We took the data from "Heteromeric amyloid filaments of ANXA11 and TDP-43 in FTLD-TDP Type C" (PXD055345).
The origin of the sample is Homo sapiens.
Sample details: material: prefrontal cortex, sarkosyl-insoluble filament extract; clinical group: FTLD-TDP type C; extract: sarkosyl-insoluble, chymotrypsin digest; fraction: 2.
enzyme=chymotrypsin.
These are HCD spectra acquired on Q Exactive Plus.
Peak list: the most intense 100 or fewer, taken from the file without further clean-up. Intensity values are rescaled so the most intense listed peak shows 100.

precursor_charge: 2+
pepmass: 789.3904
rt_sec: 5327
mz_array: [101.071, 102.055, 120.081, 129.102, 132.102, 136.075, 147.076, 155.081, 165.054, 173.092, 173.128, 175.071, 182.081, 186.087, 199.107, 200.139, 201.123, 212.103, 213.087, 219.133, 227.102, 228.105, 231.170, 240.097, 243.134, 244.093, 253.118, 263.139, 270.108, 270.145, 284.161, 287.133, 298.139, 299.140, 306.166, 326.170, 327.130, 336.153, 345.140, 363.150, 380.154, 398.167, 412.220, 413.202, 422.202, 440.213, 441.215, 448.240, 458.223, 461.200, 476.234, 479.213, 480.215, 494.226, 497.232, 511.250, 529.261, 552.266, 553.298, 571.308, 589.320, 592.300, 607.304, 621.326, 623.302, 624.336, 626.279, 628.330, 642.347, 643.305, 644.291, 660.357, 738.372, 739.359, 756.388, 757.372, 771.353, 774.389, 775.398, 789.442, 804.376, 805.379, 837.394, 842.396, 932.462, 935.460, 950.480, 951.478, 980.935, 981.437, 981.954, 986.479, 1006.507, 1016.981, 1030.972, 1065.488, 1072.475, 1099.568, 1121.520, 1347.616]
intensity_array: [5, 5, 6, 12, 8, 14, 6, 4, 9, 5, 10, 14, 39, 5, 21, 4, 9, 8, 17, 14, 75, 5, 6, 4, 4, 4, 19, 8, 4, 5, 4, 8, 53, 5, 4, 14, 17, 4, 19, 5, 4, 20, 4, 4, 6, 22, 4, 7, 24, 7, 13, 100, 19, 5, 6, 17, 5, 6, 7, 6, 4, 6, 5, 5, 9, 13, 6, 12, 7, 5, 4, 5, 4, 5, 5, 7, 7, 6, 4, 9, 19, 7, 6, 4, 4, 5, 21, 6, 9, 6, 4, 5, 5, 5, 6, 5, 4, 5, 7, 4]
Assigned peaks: 182.081 (y(1) +Y), 253.118 (y(2) +A), 479.213 (y(4) +PE), 592.300 (y(5) +I), 804.376 (y(7) +PD), 175.071 (b(2) +SS), 363.150 (b(4) +ST), 476.234 (b(5) +I), 589.320 (b(6) +I), 660.357 (b(7) +A), 986.479 (b(10) +NPD), 1099.568 (b(11) +I), 461.200 (y(4)-H2O), 244.093 (b(3)-H2O), 345.140 (b(4)-H2O), 458.223 (b(5)-H2O), 571.308 (b(6)-H2O), 642.347 (b(7)-H2O), 756.388 (b(8)-H2O), 757.372 (b(8)-NH3), 147.076 (a(2)), 448.240 (a(5)), 298.139 (internal PEA), 326.170 (internal PDI), 327.130 (internal NPD), 398.167 (internal ANPD), 440.213 (internal NPDI), 552.266 (internal PDIPE), 623.302 (internal PDIPEA), 102.055 (immonium E), 136.075 (immonium Y), 299.140 (internal PEA M+1), 441.215 (internal NPDI M+1), 480.215 (y(4) M+1), 805.379 (y(7) M+1)
Possible identities: {"SSSTIIANPDIPEAY": "confident"}
Modifications: none
Molecular formula: C69H108N16O26
Monoisotopic mass: 1576.7621 Da
Precursor error: +2.6 ppm
Share of listed intensity explained: 51%
Bonds covered: 10 of 14
Source protein: Replication protein A 70 kDa DNA-binding subunit (RPA1, P27694)
Taxon: Homo sapiens
Measured neutral mass: 1576.766 Da
Order taken from the database: S3-T4, P9-D10, P12-E13